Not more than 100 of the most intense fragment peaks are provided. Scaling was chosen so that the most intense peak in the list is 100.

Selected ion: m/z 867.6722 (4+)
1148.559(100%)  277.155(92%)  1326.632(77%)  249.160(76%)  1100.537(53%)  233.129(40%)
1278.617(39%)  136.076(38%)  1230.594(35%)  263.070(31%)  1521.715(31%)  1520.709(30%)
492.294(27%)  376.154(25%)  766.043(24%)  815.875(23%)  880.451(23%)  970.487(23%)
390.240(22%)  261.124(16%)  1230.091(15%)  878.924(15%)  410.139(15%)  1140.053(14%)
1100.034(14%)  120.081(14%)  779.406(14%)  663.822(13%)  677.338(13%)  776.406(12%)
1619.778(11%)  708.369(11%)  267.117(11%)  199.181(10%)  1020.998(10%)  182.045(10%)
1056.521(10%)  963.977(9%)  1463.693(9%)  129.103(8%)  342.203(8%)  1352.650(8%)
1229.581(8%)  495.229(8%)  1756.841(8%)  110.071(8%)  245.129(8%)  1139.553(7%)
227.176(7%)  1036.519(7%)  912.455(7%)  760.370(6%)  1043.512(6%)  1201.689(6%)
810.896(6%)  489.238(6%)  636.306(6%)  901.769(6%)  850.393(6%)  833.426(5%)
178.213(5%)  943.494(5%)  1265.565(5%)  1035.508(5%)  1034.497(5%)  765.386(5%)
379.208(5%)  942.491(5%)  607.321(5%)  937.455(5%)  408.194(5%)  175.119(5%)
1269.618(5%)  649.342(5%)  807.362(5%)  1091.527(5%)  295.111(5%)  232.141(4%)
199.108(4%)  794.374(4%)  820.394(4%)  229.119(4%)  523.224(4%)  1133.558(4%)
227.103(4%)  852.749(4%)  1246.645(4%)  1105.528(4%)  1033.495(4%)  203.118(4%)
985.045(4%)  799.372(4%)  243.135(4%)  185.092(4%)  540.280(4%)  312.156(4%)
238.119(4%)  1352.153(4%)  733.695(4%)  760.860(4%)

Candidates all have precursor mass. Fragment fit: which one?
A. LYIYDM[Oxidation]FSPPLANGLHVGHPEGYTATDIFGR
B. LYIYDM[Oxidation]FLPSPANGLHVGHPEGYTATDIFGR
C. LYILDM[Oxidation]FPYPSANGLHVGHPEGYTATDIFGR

C, namely LYILDM[Oxidation]FPYPSANGLHVGHPEGYTATDIFGR. Counting the matched b and y ions gives 24 for A, 26 for B and 37 for C.

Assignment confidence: 0.99
Labelled peaks: 110.071 = immonium H | 120.081 = immonium F | 136.076 = immonium Y | 175.119 = y(1) | 185.092 = internal PS | 199.108 = internal PE-28 | 199.181 = internal IL-28 | 227.103 = internal PE | 227.176 = internal IL | 229.119 = internal LD | 232.141 = y(2) | 233.129 = internal PY-28 | 245.129 = internal FP | 249.160 = a(2) | 261.124 = internal PY | 263.070 = internal DM[Oxidation] | 267.117 = internal M[Oxidation]F-28 | 277.155 = b(2) | 295.111 = internal M[Oxidation]F | 342.203 = internal ILD | 376.154 = internal LDM[Oxidation] | 379.208 = y(3) | 390.240 = b(3) | 408.194 = internal FPY | 410.139 = internal DM[Oxidation]F | 489.238 = internal ILDM[Oxidation] | 492.294 = y(4) | 523.224 = internal LDM[Oxidation]F | 540.280 = internal PSANGL | 607.321 = y(5) | 663.822 = y(12)^2 | 708.369 = y(6) | 733.695 = y(21)^3 | 760.860 = y(14)^2 | 765.386 = b(6) | 766.043 = y(22)^3 | 779.406 = y(7) | 820.394 = y(23)^3 | 852.749 = y(24)^3 | 878.924 = y(16)^2 | 880.451 = y(8) | 901.769 = y(25)^3 | 912.455 = b(7) | 963.977 = y(18)^2 | 1020.998 = y(19)^2 | 1043.512 = y(9) | 1056.521 = y(20)^2 | 1091.527 = y(21)-17^2 | 1100.034 = y(21)^2 | 1100.537 = y(10) | 1139.553 = y(22)-18^2 | 1140.053 = y(22)-17^2 | 1148.559 = y(22)^2 | 1229.581 = y(11) | 1230.091 = y(23)^2 | 1230.594 = y(23)^2 iso1 | 1269.618 = b(10) | 1278.617 = y(24)^2 | 1326.632 = y(12) | 1352.153 = y(25)^2 | 1352.650 = y(25)^2 iso1 | 1463.693 = y(13) | 1520.709 = y(14) | 1521.715 = y(14) iso1 | 1619.778 = y(15) | 1756.841 = y(16)